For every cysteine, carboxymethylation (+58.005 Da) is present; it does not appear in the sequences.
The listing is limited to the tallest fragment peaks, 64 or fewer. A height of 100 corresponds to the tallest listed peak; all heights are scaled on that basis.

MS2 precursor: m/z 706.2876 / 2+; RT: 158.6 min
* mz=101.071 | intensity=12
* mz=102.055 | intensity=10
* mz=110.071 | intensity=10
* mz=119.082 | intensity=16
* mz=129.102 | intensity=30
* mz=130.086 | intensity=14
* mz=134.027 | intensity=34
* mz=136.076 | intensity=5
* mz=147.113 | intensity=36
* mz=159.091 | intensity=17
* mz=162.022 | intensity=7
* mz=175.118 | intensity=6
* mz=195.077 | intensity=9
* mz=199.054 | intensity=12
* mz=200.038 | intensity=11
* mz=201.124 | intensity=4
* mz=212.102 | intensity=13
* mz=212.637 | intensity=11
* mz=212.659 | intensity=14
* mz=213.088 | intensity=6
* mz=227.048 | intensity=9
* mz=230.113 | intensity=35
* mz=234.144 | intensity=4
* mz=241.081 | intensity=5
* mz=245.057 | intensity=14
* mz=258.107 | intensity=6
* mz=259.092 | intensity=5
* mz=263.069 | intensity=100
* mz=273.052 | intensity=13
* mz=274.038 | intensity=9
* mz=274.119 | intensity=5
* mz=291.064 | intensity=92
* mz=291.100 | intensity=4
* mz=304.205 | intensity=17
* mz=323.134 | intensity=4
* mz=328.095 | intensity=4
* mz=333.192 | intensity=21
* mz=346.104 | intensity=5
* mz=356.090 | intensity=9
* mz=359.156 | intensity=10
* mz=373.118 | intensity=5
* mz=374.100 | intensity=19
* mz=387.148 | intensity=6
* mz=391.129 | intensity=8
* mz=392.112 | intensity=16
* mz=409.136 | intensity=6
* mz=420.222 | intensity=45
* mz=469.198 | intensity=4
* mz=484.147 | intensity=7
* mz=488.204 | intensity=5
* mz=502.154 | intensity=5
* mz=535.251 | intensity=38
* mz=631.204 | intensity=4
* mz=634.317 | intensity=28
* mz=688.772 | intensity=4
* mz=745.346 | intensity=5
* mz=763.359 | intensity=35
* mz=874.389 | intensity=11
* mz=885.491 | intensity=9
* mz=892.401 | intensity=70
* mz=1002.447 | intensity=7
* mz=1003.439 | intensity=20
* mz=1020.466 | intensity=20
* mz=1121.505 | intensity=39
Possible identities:
* CETQEEVDSWK (confidence 99%)
Modified residues: only the fixed ones
Calculated monoisotopic mass: 1410.5609 Da
Error: -0.2 ppm
Explained intensity: 78%
Cleavage: one end was not made by the enzyme
Explained peaks: 101.071 is imm(Q); 102.055 is imm(E); 129.102 is y1-H2O; 130.086 is y1-NH3; 134.027 is a1; 147.113 is y1; 159.091 is imm(W); 212.102 is int(TQ-H2O); 230.113 is int(TQ); 241.081 is int(EE-H2O); 258.107 is int(QE); 259.092 is int(EE); 263.069 is a2; 273.052 is b2-H2O; 274.119 is int(SW); 291.064 is b2; 333.192 is y2; 359.156 is int(ETQ); 374.100 is b3-H2O; 387.148 is int(QEE); 392.112 is b3; 420.222 is y3; 502.154 is b4-H2O; 535.251 is y4; 631.204 is b5-H2O; 634.317 is y5; 745.346 is y6-H2O; 763.359 is y6; 874.389 is y7-H2O; 892.401 is y7; 1002.447 is y8-H2O; 1003.439 is y8-NH3; 1020.466 is y8; 1121.505 is y9

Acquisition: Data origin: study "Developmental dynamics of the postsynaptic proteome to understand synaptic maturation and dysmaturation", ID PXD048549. Organisms in this study: Callithrix jacchus and Mus musculus. Sample conditions: health: normal; time: adult; extract: postsynaptic density fraction. The protease used was trypsin. Spectra were acquired by HCD fragmentation; the instrument was Q Exactive HF-X.